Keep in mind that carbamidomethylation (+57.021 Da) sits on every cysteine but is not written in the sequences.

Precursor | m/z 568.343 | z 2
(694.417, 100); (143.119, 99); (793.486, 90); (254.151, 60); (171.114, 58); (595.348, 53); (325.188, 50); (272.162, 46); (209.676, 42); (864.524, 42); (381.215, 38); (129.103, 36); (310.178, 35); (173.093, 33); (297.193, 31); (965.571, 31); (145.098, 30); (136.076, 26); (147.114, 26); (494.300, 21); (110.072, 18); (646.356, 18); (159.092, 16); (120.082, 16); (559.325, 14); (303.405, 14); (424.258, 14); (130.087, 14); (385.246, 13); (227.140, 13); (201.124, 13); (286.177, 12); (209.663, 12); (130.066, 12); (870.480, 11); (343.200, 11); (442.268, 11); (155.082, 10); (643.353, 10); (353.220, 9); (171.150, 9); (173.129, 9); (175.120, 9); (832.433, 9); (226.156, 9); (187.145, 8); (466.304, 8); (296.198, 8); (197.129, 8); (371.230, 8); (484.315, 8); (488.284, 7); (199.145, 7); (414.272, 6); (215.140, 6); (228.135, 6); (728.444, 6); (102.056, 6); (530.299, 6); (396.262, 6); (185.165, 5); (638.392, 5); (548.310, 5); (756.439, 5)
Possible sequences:
- GLTAVVTIAYK (0.99)
Modifications: none
Formula: C53H90N12O15
Theoretical neutral mass: 1134.6649 Da
Share of listed intensity explained: 75%
Bond coverage: 9 of 10
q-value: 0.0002
Species: Drosophila melanogaster
Precursor neutral mass: 1134.671 Da
Termini: one end was not made by the enzyme
Order taken from the database: G1-L2
Peak assignments: 129.10 [y1-H2O+], 130.09 [y1-NH3+], 136.08 [imm. Y], 143.12 [a2+], 145.10 [int(TA-CO)], 147.11 [y1+], 155.08 [int(TA-H2O)], 171.11 [b2+], 171.15 [int(VV-CO)], 173.09 [int(TA)], 173.13 [int(VT-CO)], 187.15 [int(LT-CO)], 197.13 [int(LT-H2O)], 199.15 [int(VV)], 201.12 [int(VT)], 215.14 [int(LT)], 254.15 [b3-H2O+], 272.16 [b3+], 286.18 [int(LTA)], 310.18 [y2+], 325.19 [b4-H2O+], 343.20 [b4+], 371.23 [int(TAVV)], 381.22 [y3+], 385.25 [int(LTAV)], 414.27 [a5+], 424.26 [b5-H2O+], 442.27 [b5+], 494.30 [y4+], 595.35 [y5+], 694.42 [y6+], 793.49 [y7+], 864.52 [y8+], 965.57 [y9+]

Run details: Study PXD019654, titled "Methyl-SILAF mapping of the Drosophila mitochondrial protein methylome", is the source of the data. In terms of species, the sample is from Drosophila melanogaster. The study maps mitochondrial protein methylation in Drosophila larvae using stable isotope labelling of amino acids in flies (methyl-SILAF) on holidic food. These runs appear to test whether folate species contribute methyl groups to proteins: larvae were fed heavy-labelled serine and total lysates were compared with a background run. Protease: trypsin. The experiment used HCD for fragmentation.